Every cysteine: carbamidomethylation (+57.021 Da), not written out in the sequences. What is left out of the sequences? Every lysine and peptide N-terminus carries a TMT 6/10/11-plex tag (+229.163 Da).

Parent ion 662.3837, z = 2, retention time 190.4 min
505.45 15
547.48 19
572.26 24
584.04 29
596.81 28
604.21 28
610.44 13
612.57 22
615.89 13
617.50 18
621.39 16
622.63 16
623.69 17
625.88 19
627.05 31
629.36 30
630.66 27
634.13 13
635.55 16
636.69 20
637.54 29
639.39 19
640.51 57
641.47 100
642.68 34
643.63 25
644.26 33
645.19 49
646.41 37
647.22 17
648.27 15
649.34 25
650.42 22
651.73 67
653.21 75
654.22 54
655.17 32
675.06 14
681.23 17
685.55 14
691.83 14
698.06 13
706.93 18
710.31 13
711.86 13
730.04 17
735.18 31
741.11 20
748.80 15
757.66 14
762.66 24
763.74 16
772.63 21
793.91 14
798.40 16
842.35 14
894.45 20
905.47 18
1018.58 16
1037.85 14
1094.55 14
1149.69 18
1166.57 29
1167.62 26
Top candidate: SIFTGIGLMR (0.98)
Mods: only the fixed ones; Bond coverage: 6 of 9; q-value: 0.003; Order not shown by the fragments: S1-I2, F3-T4, I6-G7
Fragment assignments:
m/z 646.41: y6
m/z 647.22: y6+i
m/z 653.21: precursor-18^2
m/z 735.18: b5
m/z 894.45: y8
m/z 905.47: b7
m/z 1018.58: b8
m/z 1149.69: b9

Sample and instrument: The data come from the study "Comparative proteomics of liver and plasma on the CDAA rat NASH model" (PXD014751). The biological material was derived from Rattus norvegicus. Conditions of this sample: strain: Han Wistar (RjHan:WI); time: 12 weeks on diet; diet: CDAA and CSAA animals mixed in one TMT plex. The enzyme used for digestion was trypsin. For these measurements the instrument was Orbitrap Fusion Lumos and fragmentation was done by CID. Fragment masses are of low resolution, good to about 0.5 m/z.